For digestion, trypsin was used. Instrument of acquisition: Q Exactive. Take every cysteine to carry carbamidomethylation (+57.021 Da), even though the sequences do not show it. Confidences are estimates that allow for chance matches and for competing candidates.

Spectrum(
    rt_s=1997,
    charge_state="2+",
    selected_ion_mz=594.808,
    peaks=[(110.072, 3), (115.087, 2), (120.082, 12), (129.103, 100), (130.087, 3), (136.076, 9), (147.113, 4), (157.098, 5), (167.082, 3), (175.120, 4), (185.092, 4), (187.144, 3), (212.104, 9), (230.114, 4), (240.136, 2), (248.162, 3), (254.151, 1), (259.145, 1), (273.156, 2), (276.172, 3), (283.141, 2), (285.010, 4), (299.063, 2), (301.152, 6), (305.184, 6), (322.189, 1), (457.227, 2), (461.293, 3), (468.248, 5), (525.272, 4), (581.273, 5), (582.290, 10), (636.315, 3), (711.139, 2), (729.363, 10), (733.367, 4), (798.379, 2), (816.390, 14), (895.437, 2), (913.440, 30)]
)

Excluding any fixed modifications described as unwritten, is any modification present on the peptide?
No, none to report.

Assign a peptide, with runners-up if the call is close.
FKPSFGGYGTK
ID confidence: very high

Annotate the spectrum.
- y1-18, 129.10
- y9, 913.44
- y8, 816.39
- immonium F, 120.08
- y6, 582.29
- y7, 729.36
- immonium Y, 136.08
- y3, 305.18
- y4, 468.25
- int PS-28, 157.10
- y5, 525.27
- int PS, 185.09
- y1, 147.11
- y1-17, 130.09
- y2, 248.16
- int PS-18, 167.08
- b2, 276.17
- y9-18, 895.44
- y6-17^2, 283.14
- y9^2, 457.23
- y8-18, 798.38
- b2-17, 259.15